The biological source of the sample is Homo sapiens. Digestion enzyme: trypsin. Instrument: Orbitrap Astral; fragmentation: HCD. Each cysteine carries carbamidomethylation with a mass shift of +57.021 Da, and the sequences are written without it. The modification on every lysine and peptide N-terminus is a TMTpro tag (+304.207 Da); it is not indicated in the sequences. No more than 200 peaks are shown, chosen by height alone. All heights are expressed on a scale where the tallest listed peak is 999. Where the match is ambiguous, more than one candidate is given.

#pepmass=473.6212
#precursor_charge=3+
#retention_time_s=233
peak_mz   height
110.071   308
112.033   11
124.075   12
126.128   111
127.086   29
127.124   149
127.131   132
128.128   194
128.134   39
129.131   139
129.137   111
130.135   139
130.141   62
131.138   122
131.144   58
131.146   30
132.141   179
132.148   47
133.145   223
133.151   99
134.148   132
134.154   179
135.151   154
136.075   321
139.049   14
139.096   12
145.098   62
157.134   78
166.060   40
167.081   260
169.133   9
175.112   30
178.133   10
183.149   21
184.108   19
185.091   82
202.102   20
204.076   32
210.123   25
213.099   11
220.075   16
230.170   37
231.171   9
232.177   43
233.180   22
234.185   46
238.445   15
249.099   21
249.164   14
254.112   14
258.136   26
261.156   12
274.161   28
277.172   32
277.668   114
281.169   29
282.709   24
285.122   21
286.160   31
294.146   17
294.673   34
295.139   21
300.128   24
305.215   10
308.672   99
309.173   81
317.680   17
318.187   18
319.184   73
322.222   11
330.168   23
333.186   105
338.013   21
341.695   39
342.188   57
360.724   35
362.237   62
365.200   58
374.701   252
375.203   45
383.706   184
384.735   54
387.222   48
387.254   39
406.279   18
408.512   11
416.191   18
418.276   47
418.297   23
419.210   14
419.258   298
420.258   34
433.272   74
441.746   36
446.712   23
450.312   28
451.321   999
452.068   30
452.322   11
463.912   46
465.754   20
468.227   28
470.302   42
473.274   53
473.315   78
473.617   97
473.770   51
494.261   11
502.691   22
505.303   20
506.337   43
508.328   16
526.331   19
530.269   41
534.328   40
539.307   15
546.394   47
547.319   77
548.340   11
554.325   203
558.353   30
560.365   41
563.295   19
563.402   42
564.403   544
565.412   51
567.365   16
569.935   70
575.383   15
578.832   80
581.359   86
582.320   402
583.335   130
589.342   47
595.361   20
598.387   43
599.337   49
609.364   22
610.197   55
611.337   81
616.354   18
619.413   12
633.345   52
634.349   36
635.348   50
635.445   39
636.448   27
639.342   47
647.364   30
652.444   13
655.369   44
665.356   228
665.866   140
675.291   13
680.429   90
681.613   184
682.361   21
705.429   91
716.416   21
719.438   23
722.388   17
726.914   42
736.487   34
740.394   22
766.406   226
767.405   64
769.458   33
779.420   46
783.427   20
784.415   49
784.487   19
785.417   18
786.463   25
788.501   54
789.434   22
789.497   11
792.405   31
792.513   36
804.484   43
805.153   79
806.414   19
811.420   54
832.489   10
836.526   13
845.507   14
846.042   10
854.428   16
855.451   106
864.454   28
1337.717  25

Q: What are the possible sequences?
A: GGYTTALK
P(correct): 99%

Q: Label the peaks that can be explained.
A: 126.128 reporter, 127.124 reporter, 127.131 reporter, 128.128 reporter, 128.134 reporter, 129.131 reporter, 129.137 reporter, 130.135 reporter, 130.141 reporter, 131.138 reporter, 131.144 reporter, 131.146 reporter, 132.141 reporter, 132.148 reporter, 133.145 reporter, 133.151 reporter, 134.148 reporter, 134.154 reporter, 135.151 reporter, 136.075 immonium Y, 282.709 y2 2+, 305.215 tag ion, 362.237 b1, 387.222 internal TTAL, 419.258 b2, 420.258 b2 isotope, 451.321 y1, 452.322 y1 isotope, 546.394 y2-H2O, 554.325 a3, 564.403 y2, 565.412 y2 isotope, 582.320 b3, 635.445 y3, 636.448 y3 isotope, 665.356 b4-H2O, 736.487 y4, 766.406 b5-H2O, 767.405 b5-H2O isotope, 784.415 b5, 785.417 b5 isotope, 855.451 b6